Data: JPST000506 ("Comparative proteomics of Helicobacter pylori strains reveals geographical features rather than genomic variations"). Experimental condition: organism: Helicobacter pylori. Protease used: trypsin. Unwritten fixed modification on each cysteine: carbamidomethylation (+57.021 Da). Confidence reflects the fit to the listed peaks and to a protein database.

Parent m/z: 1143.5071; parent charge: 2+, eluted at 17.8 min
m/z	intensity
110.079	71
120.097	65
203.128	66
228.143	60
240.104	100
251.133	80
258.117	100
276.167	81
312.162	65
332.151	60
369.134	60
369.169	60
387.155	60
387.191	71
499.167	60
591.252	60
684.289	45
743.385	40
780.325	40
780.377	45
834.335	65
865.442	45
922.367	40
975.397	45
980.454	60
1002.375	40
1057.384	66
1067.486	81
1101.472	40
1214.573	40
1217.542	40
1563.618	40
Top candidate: EQEESLENIFSSLNDFQEK
ID confidence: highly likely
Molecular formula: C98H148N24O39 | Theoretical neutral mass: 2285.0336 Da | Error: -14.8 ppm | Intensity explained: 40% | Bonds covered: 7 of 18 | Neutral mass: 2285.000 Da
Identified fragments: 240.104 [b_2-H2O]; 258.117 [b_2]; 276.167 [y_2]; 1067.486 [y_9]; 387.191 [y_3-NH3]; 499.167 [b_4-NH3]; 369.134 [b_3-H2O]; 387.155 [b_3]; 980.454 [y_8]; 780.377 [y_6]; 1214.573 [y_10]